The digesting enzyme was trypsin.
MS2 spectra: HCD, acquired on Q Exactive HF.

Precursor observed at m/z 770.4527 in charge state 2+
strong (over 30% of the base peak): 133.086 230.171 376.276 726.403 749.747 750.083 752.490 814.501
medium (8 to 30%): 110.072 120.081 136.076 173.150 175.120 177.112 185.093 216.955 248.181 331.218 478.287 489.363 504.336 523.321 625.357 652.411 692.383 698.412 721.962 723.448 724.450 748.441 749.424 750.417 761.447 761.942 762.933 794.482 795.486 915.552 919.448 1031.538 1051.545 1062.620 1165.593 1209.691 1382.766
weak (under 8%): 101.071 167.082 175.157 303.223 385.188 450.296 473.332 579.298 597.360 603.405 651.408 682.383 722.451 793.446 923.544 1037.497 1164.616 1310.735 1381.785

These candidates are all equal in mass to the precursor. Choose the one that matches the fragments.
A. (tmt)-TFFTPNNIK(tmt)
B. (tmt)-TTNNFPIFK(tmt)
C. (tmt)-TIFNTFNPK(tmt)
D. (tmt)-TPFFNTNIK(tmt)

Candidate A. The b and y ions that match come to 13 for A, 4 for B, 5 for C and 7 for D.

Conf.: 99%
Ion assignments:
| m/z | ion |
|---|---|
| 376.276 | y1 |
| 489.363 | y2 |
| 603.405 | y3 |
| 814.501 | y5 |
| 915.552 | y6 |
| 1062.620 | y7 |
| 1209.691 | y8 |
| 331.218 | b1 |
| 478.287 | b2 |
| 625.357 | b3 |
| 726.403 | b4 |
| 1051.545 | b7 |
| 1164.616 | b8 |
| 303.223 | a1 |
| 450.296 | a2 |
| 597.360 | a3 |
| 698.412 | a4 |
| 761.447 | precursor-H2O²⁺ |
| 761.942 | precursor-NH3²⁺ |
| 120.081 | F immonium |
| 230.171 | cleaved tag |